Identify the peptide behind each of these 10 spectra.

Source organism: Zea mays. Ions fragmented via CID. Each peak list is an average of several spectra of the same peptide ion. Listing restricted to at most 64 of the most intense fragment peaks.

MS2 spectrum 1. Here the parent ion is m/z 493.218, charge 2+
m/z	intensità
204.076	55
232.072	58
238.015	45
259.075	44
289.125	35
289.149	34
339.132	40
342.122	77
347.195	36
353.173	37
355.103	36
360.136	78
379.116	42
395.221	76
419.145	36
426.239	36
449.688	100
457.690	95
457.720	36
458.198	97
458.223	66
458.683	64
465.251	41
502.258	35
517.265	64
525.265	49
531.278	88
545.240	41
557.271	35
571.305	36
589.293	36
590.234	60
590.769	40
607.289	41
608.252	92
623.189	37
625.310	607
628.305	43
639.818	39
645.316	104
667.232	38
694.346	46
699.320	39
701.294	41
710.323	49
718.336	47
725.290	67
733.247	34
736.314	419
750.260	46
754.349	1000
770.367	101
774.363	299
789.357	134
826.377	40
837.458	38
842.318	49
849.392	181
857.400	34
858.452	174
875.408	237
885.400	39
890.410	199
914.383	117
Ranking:
* AC[Carbamidomethyl]ETEFTK (confidence 98%)
Theoretical neutral mass: 984.4222 Da; Residues the ladder does not order: T4-E5, F6-K8
Peak assignments: 395.221 [y3] | 625.310 [y5] | 754.349 [y6] | 914.383 [y7] | 457.690 [y7^2] | 232.072 [b2] | 607.289 [y5-H2O] | 204.076 [a2] | 342.122 [internal ETE-H2O] | 360.136 [internal ETE] | 458.198 [y7^2 13C]

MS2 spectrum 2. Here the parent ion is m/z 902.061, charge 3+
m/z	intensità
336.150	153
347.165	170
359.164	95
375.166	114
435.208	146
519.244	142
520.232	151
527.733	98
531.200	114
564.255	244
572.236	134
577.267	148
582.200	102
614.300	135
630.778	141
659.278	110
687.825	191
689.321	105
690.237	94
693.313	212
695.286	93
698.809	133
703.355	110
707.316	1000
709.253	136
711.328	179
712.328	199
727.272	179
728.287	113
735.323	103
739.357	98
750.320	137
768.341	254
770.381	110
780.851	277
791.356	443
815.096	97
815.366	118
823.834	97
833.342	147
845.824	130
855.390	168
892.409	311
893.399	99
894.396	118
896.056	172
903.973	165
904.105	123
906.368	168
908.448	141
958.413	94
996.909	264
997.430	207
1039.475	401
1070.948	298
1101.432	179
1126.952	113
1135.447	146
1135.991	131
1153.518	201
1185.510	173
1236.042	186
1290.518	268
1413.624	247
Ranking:
* AYTVEFGSC[Carbamidomethyl]Q[Deamidated]FPYNFTGC[Carbamidomethyl]QDLAK (confidence 99%)
Theoretical neutral mass: 2703.1621 Da; Residues the ladder does not order: A1-T3, C9-Q10, P12-Y13, G17-K23
Peak assignments: 791.356 [y7] | 892.409 [y8] | 1039.475 [y9] | 520.232 [y9^2] | 1153.518 [y10] | 577.267 [y10^2] | 1413.624 [y12] | 707.316 [y12^2] | 780.851 [y13^2] | 997.430 [y17^2] | 1070.948 [y18^2] | 1135.447 [y19^2] | 336.150 [b3] | 435.208 [b4] | 564.255 [b5] | 711.328 [b6] | 768.341 [b7] | 855.390 [b8] | 359.164 [y6-NH3^2] | 698.809 [y12-NH3^2] | 1126.952 [y19-NH3^2] | 693.313 [b6-H2O] | 750.320 [b7-H2O] | 896.056 [prec-H2O^3] | 375.166 [internal PYN] | 893.399 [y8 13C]

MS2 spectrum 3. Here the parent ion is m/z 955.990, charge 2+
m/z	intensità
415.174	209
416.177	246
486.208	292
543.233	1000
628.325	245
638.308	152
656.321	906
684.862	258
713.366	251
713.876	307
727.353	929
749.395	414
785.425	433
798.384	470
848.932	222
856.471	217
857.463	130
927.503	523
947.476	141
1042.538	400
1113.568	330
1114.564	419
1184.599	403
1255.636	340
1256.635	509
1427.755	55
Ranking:
* DVEAAGLAAADAAAFHAALR (confidence 99%)
Theoretical neutral mass: 1909.9646 Da; Residues the ladder does not order: D1-V2, E3-A4, A14-R20
Peak assignments: 785.425 [y7] | 856.471 [y8] | 927.503 [y9] | 1042.538 [y10] | 1113.568 [y11] | 1184.599 [y12] | 1255.636 [y13] | 628.325 [y13^2] | 684.862 [y14^2] | 713.366 [y15^2] | 848.932 [y18^2] | 415.174 [b4] | 486.208 [b5] | 543.233 [b6] | 656.321 [b7] | 727.353 [b8] | 798.384 [b9] | 638.308 [b7-H2O] | 947.476 [prec-NH3^2] | 713.876 [y15^2 13C] | 857.463 [y8 13C] | 1114.564 [y11 13C] | 1256.635 [y13 13C]

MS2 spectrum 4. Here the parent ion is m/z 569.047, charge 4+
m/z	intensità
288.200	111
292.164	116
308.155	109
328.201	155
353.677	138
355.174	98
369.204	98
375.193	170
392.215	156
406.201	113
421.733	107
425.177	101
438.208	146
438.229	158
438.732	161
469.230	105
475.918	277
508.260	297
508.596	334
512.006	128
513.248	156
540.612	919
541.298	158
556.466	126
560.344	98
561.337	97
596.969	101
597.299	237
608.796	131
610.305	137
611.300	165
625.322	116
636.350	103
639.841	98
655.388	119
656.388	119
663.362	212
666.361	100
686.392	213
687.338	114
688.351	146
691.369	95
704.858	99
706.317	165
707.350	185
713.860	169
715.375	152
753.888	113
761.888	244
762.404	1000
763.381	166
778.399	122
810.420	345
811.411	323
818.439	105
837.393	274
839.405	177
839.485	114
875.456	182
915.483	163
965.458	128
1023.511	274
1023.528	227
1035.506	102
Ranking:
* AAPDLWPPPLHLQMPPHEAR (confidence 90%)
Theoretical neutral mass: 2272.1575 Da; Residues the ladder does not order: A1-W6, P9-L12, P15-H17, E18-R20
Peak assignments: 375.193 [y3] | 353.677 [y6^2] | 837.393 [y7] | 965.458 [y8] | 475.918 [y12^3] | 761.888 [y13^2] | 508.260 [y13^3] | 810.420 [y14^2] | 540.612 [y14^3] | 688.351 [y6-H2O] | 704.858 [y12-NH3^2] | 292.164 [internal PPP] | 655.388 [internal PPPLHL] | 686.392 [internal PPLHLQ] | 508.596 [y13^3 13C]

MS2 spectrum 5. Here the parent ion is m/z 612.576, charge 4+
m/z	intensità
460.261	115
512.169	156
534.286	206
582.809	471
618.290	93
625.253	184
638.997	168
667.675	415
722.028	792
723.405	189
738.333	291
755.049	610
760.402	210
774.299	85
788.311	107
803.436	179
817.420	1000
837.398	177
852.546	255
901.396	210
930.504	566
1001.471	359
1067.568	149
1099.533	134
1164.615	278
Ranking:
* ALVYSGDHDLLVPHLGTQAWVR (confidence 90%)
Theoretical neutral mass: 2446.2757 Da; Residues the ladder does not order: A1-L2, G6-V12, T17-A19, W20-R22
Peak assignments: 460.261 [y3] | 760.402 [y6] | 817.420 [y7] | 930.504 [y8] | 1067.568 [y9] | 1164.615 [y10] | 582.809 [y10^2] | 667.675 [y18^3] | 722.028 [y19^3] | 755.049 [y20^3] | 534.286 [b5]

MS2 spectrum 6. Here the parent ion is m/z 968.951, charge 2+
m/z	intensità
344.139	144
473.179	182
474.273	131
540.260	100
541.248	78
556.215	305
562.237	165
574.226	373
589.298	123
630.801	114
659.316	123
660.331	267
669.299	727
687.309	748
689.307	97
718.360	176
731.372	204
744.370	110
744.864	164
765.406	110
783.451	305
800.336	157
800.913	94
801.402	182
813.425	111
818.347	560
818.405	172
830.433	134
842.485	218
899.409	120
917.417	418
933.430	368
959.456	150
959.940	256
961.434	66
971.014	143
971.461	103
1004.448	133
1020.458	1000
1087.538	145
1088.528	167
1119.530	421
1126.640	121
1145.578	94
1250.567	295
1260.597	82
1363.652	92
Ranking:
* DDLETLMVSDSAADWIR (confidence 99%)
Theoretical neutral mass: 1935.8884 Da; Residues the ladder does not order: D1-L3, W15-R17
Peak assignments: 474.273 [y3] | 589.298 [y4] | 660.331 [y5] | 731.372 [y6] | 818.405 [y7] | 933.430 [y8] | 1020.458 [y9] | 1119.530 [y10] | 1250.567 [y11] | 1363.652 [y12] | 344.139 [b3] | 473.179 [b4] | 574.226 [b5] | 687.309 [b6] | 818.347 [b7] | 917.417 [b8] | 1004.448 [b9] | 556.215 [b5-H2O] | 669.299 [b6-H2O] | 800.336 [b7-H2O] | 899.409 [b8-H2O] | 659.316 [a6] | 959.940 [prec-H2O^2]

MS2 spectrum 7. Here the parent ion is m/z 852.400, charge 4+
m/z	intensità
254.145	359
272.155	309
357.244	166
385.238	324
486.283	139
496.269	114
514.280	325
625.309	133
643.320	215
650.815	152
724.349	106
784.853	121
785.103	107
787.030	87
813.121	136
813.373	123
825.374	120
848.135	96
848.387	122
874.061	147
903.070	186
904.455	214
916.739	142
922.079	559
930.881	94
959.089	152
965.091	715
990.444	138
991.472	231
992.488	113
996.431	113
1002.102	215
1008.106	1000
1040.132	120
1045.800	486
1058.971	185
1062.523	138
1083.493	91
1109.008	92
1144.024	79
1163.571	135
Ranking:
* ASLLEEGSFDAAVHGC[Carbamidomethyl]DTVFHTASPFYHNVK (confidence 99%)
Theoretical neutral mass: 3405.5724 Da; Residues the ladder does not order: A1-S2, F9-A11, A12-V13, G15-V19, A23-S24, P25-K31
Peak assignments: 904.455 [y7] | 1062.523 [y9] | 1163.571 [y10] | 650.815 [y11^2] | 724.349 [y12^2] | 990.444 [y17^2] | 1058.971 [y18^2] | 1144.024 [y20^2] | 874.061 [y23^3] | 903.070 [y24^3] | 922.079 [y25^3] | 965.091 [y26^3] | 1008.106 [y27^3] | 1045.800 [y28^3] | 1083.493 [y29^3] | 272.155 [b3] | 385.238 [b4] | 514.280 [b5] | 643.320 [b6] | 254.145 [b3-H2O] | 496.269 [b5-H2O] | 625.309 [b6-H2O] | 357.244 [a4] | 486.283 [a5] | 848.135 [prec-NH3^4] | 848.387 [prec-NH3^4 13C]

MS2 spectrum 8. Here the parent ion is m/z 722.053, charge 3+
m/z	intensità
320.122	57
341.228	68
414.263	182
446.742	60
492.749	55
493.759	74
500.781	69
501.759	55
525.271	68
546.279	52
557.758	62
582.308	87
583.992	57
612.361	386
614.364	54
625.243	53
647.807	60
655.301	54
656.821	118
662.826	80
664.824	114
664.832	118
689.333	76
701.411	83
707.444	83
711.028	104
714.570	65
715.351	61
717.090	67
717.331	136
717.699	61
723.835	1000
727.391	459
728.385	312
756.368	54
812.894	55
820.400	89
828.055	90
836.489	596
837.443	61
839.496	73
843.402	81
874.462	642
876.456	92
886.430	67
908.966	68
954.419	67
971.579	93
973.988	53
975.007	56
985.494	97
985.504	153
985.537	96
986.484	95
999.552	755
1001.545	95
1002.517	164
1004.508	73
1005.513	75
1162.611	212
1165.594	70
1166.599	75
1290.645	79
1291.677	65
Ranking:
* AIRPVLGEYYQFDPTPVAK (confidence 99%)
Theoretical neutral mass: 2163.1364 Da; Residues the ladder does not order: A1-R3, P4-G7, P14-T15, P16-V17, A18-K19
Peak assignments: 414.263 [y4] | 612.361 [y6] | 727.391 [y7] | 874.462 [y8] | 1002.517 [y9] | 501.759 [y9^2] | 1165.594 [y10] | 664.832 [y11^2] | 341.228 [b3] | 707.444 [b7] | 836.489 [b8] | 999.552 [b9] | 1162.611 [b10] | 1290.645 [b11] | 973.988 [b17^2] | 985.504 [y9-NH3] | 492.749 [y9-H2O^2] | 728.385 [y7 13C] | 1166.599 [y10 13C]

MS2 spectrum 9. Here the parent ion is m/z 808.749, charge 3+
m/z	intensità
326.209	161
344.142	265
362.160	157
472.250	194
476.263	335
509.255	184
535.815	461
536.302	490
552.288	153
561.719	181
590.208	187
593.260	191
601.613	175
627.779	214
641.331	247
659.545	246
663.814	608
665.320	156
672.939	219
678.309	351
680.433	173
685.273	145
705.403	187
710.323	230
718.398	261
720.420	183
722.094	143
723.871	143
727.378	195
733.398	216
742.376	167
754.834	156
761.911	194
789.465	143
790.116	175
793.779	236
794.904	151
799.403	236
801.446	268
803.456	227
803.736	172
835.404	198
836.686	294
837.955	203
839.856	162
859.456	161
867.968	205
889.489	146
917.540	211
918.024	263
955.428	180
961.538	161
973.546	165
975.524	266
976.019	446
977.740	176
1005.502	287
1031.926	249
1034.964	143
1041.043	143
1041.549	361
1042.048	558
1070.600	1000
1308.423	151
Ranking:
* DDLMDTIVSHNLPGLIDEIVSK (confidence 90%)
Theoretical neutral mass: 2423.2254 Da; Residues the ladder does not order: D1-L3, T6-L12, I16-K22
Peak assignments: 803.456 [y7] | 973.546 [y9] | 1070.600 [y10] | 535.815 [y10^2] | 918.024 [y17^2] | 975.524 [y18^2] | 1041.043 [y19^2] | 344.142 [b3] | 590.208 [b5] | 754.834 [b14^2] | 976.019 [y18^2 13C]

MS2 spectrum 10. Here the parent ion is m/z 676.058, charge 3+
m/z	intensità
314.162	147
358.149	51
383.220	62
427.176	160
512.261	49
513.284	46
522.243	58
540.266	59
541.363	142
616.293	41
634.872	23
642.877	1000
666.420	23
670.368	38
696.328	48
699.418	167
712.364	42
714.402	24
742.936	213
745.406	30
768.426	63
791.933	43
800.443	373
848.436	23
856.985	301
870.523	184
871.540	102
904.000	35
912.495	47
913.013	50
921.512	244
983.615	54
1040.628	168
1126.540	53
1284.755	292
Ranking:
* ALELDSLPFGLSNKPAILK (confidence 99%)
Theoretical neutral mass: 2025.1510 Da; Residues the ladder does not order: A1-L2, P8-F9, S12-K14, A16-K19
Peak assignments: 541.363 [y5] | 870.523 [y8] | 983.615 [y9] | 1040.628 [y10] | 1284.755 [y12] | 642.877 [y12^2] | 699.418 [y13^2] | 742.936 [y14^2] | 800.443 [y15^2] | 856.985 [y16^2] | 921.512 [y17^2] | 314.162 [b3] | 791.933 [b15^2] | 912.495 [y17-H2O^2] | 913.013 [y17-NH3^2] | 670.368 [prec-NH3^3] | 358.149 [internal ELD] | 616.293 [internal PFGLSN] | 871.540 [y8 13C]